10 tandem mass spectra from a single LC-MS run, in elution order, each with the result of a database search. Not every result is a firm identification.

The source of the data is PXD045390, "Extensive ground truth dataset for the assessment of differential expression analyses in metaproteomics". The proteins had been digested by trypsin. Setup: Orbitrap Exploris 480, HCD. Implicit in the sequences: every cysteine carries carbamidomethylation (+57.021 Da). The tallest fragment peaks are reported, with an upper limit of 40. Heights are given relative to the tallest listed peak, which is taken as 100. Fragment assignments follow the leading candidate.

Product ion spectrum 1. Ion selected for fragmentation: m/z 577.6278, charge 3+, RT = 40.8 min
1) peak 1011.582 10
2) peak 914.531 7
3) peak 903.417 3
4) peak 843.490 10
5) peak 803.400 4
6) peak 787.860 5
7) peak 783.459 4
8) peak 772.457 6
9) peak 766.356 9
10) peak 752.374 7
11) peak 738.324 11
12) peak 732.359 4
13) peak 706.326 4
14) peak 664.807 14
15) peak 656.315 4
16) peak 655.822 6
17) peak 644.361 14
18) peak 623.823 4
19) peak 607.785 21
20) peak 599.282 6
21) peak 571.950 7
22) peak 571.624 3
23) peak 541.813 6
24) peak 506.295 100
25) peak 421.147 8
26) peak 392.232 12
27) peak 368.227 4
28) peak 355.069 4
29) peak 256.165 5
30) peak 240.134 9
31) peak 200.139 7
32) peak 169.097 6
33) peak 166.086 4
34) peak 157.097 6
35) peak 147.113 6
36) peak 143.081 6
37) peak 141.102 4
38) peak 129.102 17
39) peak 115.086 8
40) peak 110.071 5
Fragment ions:
- 783.459: y7
- 392.232: y7++
- 623.823: y12++
- 752.374: y15++
- 200.139: a2
- 571.624: parent-H2O+++
- 571.950: parent-NH3+++
- 110.071: imm. H
Top candidate: QVAADGHGPDPLANGRR
Match probability: 60%
Runners-up: none close

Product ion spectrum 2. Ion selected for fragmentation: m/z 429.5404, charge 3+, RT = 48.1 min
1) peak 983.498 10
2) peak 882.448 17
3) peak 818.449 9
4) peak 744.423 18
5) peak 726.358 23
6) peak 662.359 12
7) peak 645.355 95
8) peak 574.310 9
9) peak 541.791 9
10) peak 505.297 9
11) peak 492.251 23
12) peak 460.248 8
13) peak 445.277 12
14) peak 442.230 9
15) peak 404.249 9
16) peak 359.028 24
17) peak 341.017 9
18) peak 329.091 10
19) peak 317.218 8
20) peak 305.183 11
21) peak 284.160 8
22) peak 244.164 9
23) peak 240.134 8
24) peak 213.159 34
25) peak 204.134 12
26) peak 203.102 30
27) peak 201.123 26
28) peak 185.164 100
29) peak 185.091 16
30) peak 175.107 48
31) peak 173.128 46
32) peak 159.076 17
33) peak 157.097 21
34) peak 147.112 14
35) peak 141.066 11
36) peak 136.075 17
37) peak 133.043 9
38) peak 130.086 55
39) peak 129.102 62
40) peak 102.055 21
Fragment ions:
- 147.112: y1
- 244.164: y2
- 129.102: y1-H2O
- 130.086: y1-NH3
- 329.091: b3-H2O
- 102.055: a1
- 159.076: a2
- 133.043: imm. C(cam)
- 136.075: imm. Y
Top candidate: EGCYEYLKPK
Match probability: 60%
Runners-up: none close

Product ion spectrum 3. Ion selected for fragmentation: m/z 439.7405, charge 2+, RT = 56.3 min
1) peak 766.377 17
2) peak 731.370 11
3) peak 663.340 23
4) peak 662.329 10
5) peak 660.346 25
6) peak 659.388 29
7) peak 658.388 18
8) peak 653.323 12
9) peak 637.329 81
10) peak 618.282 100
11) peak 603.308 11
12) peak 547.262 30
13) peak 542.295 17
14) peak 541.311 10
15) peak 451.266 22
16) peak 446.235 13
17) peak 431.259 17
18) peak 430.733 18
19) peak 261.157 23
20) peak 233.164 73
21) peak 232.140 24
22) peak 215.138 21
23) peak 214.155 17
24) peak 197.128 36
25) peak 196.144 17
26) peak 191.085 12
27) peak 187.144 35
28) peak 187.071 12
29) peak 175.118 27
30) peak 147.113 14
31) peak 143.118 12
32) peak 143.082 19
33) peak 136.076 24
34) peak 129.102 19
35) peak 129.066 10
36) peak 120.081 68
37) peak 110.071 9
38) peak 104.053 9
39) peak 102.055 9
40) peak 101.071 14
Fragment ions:
- 175.118: y1
- 451.266: y3
- 637.329: y5
- 101.071: a1
- 214.155: a2
- 430.733: parent-H2O++
- 102.055: imm. E
- 136.076: imm. Y
Top candidate: QIGEYLR
Match probability: 85%
Runners-up: none close
Chemical formula: C39H63N11O12; Monoisotopic mass: 877.4658 Da; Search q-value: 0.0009
Likely co-fragmented peptide: FRNEIVQGIGGK [z=3] - y1 147.113, y3 261.157, y5 431.259, b4 547.262, y7 658.388, b5 660.346

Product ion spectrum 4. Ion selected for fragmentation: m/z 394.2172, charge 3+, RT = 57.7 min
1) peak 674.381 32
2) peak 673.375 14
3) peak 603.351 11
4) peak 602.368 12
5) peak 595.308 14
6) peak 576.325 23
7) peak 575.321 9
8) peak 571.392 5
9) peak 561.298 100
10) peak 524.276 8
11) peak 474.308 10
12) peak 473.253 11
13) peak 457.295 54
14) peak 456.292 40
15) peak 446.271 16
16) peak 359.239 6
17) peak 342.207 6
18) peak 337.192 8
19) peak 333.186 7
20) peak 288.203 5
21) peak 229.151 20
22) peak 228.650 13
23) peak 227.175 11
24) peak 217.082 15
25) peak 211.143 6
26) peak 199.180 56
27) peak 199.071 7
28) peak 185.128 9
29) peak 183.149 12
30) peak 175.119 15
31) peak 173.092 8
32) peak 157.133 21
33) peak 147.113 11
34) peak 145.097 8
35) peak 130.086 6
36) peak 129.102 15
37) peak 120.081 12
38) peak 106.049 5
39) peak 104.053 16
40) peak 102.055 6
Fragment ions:
- 147.113: y1
- 524.276: y4
- 595.308: y5
- 473.253: b5
- 129.102: y1-H2O
- 130.086: y1-NH3
- 102.055: imm. E
- 104.053: imm. M
- 120.081: imm. F
Top candidate: KAAMALAETFK
Match probability: 90%
Runners-up: none close
Chemical formula: C53H89N13O15S; Monoisotopic mass: 1179.6322 Da; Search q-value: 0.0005

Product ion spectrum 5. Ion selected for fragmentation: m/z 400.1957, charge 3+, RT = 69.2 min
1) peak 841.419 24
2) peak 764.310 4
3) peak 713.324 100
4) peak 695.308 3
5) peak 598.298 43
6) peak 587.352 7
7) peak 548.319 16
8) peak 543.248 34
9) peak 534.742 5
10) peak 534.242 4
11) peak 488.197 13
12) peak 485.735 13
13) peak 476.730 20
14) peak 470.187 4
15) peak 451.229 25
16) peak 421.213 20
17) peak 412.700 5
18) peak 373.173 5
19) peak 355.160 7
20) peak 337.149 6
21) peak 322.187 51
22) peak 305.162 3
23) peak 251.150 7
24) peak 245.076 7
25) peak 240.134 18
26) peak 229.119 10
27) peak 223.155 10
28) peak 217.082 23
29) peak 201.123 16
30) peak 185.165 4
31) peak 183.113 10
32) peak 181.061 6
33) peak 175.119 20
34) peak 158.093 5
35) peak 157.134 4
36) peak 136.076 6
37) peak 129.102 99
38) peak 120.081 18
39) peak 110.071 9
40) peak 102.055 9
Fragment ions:
- 175.119: y1
- 322.187: y2
- 451.229: y3
- 598.298: y4
- 713.324: y5
- 841.419: y6
- 421.213: y6++
- 485.735: y7++
- 543.248: y8++
- 229.119: b2
- 158.093: y1-NH3
- 305.162: y2-NH3
- 695.308: y5-H2O
- 412.700: y6-NH3++
- 476.730: y7-H2O++
- 534.242: y8-H2O++
- 201.123: a2
- 217.082: internal-DE-CO
- 245.076: internal-DE
- 355.160: internal-DEK-H2O
- 373.173: internal-DEK
- 488.197: internal-DEKD
- 102.055: imm. E
- 120.081: imm. F
Top candidate: LDEKDFEFR
Match probability: 99%
Runners-up: none close
Chemical formula: C54H79N13O18; Monoisotopic mass: 1197.5666 Da; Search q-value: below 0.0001

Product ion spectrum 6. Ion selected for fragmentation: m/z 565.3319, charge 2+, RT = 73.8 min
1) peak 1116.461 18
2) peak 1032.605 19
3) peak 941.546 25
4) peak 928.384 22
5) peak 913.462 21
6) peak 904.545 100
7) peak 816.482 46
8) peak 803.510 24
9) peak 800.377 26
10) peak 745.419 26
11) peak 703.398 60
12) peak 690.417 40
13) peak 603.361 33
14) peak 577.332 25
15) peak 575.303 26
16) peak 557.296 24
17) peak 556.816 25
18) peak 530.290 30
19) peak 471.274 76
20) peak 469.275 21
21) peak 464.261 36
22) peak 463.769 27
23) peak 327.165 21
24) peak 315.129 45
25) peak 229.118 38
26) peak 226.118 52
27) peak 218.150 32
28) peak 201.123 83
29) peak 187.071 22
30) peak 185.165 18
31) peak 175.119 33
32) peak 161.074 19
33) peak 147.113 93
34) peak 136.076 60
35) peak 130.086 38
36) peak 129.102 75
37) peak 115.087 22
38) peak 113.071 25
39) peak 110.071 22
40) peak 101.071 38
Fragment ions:
- 175.119: y1
- 577.332: y5
- 690.417: y6
- 904.545: y8
- 1032.605: y9
- 226.118: b2
- 327.165: b3
- 556.816: parent-NH3++
- 101.071: imm. Q
Top candidate: PQTILTLSTR
Match probability: 99%
Runners-up: none close
Chemical formula: C49H88N14O16; Monoisotopic mass: 1128.6503 Da; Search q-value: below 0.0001

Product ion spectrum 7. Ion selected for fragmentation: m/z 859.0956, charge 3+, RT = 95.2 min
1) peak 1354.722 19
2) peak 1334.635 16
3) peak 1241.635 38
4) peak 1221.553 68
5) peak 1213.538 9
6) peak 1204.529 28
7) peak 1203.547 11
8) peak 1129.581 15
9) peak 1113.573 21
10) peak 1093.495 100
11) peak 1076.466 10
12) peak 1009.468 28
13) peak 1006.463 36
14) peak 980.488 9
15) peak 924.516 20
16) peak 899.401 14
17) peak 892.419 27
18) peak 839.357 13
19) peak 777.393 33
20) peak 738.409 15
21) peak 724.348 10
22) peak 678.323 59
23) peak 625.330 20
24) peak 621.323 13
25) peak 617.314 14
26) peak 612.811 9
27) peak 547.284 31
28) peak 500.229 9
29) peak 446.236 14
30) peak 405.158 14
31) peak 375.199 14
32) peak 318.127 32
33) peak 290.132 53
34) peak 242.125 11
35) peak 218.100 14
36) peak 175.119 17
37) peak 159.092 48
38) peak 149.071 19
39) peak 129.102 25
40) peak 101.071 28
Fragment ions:
- 175.119: y1
- 375.199: y3
- 446.236: y4
- 547.284: y5
- 678.323: y6
- 777.393: y7
- 892.419: y8
- 1006.463: y9
- 1093.495: y10
- 1221.553: y11
- 1334.635: y12
- 1129.581: y21++
- 318.127: b2
- 405.158: b3
- 617.314: b5
- 1113.573: b10
- 1241.635: b11
- 621.323: b11++
- 1354.722: b12
- 1076.466: y10-NH3
- 1203.547: y11-H2O
- 1204.529: y11-NH3
- 500.229: b4-H2O
- 612.811: b11-NH3++
- 290.132: a2
- 101.071: imm. Q
- 159.092: imm. W
Top candidate: WMSLVKPAAEQIQSNDVMTAAER
Match probability: 99%
Runners-up: none close
Chemical formula: C110H179N31O36S2; Monoisotopic mass: 2574.2570 Da; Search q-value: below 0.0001

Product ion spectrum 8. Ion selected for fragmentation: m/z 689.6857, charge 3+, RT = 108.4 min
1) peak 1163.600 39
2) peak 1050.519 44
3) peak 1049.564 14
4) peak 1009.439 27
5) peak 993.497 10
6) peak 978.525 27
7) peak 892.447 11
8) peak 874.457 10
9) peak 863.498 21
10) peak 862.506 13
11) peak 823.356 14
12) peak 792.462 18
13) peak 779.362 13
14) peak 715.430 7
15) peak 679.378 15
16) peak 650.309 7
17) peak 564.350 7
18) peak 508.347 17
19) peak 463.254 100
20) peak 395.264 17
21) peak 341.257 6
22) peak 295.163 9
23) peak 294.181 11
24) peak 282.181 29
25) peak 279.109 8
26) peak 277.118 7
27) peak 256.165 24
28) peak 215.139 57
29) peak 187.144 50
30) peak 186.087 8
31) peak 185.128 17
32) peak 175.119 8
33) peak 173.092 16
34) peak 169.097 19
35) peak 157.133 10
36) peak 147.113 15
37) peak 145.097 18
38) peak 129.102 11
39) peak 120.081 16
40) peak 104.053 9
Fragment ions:
- 147.113: y1
- 715.430: y7
- 862.506: y8
- 173.092: b2
- 129.102: y1-H2O
- 145.097: a2
- 104.053: imm. M
- 120.081: imm. F
Top candidate: TAMTNDDKQSLFEAIAALK
Match probability: 60%
Runners-up: none close
Likely co-fragmented peptide: TLIGTIEDTMGVK [z=2] - b2 215.139, y7 779.362, y8 892.447, y9 993.497, y10 1050.519, y11 1163.600

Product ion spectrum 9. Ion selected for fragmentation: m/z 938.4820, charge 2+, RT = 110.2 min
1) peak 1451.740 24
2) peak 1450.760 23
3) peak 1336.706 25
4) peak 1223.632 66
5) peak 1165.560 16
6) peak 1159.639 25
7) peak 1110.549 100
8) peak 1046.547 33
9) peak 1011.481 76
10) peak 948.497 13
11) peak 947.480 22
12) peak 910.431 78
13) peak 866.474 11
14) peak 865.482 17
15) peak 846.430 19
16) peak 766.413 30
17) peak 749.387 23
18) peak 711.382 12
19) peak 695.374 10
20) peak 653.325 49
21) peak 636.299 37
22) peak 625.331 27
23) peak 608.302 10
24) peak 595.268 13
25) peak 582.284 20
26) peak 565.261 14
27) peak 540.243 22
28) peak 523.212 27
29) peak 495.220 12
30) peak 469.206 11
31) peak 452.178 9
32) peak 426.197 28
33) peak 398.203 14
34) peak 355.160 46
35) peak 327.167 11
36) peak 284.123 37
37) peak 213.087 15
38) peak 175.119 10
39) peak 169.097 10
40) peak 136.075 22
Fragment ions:
- 595.268: y5
- 910.431: y8
- 1011.481: y9
- 1110.549: y10
- 1223.632: y11
- 1336.706: y12
- 1450.760: y13
- 169.097: b2
- 284.123: b3
- 355.160: b4
- 426.197: b5
- 540.243: b6
- 653.325: b7
- 766.413: b8
- 865.482: b9
- 846.430: y8-CH4SO
- 947.480: y9-CH4SO
- 1159.639: y11-CH4SO
- 523.212: b6-NH3
- 636.299: b7-NH3
- 749.387: b8-NH3
- 1046.547: b11-NH3
- 327.167: a4
- 398.203: a5
- 625.331: a7
- 213.087: internal-PD
- 469.206: internal-PDAAN
- 582.284: internal-PDAANL
Top candidate: APDAANLIVTPAFSDM(+15.99)VK
Match probability: 99%
Runners-up: none close
Chemical formula: C83H134N20O27S; Monoisotopic mass: 1874.9448 Da; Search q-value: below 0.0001

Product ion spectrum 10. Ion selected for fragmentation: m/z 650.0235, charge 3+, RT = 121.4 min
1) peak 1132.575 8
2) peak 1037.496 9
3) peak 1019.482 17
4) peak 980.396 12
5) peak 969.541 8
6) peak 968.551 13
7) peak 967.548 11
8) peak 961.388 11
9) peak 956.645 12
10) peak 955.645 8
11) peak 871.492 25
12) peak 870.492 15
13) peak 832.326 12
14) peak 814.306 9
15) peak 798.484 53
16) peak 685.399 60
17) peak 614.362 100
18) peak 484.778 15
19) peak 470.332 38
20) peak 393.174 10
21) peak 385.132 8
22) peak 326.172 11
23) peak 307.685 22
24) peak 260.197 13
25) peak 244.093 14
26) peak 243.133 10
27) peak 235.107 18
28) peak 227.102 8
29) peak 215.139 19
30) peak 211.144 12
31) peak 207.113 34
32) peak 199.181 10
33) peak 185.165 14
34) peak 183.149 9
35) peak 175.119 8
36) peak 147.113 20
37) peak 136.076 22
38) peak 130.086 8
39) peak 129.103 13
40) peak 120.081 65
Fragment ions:
- 175.119: y1
- 614.362: y5
- 307.685: y5++
- 685.399: y6
- 798.484: y7
- 235.107: b2
- 393.174: b4
- 1037.496: b10
- 1019.482: b10-H2O
- 1132.575: b11-H2O
- 207.113: a2
- 215.139: internal-TI
- 227.102: internal-PE
- 326.172: internal-PEV
- 120.081: imm. F
- 136.076: imm. Y
Top candidate: AYGTPEVFATILAPTLQR
Match probability: 90%
Runners-up: none close
Chemical formula: C90H142N22O26; Monoisotopic mass: 1947.0466 Da; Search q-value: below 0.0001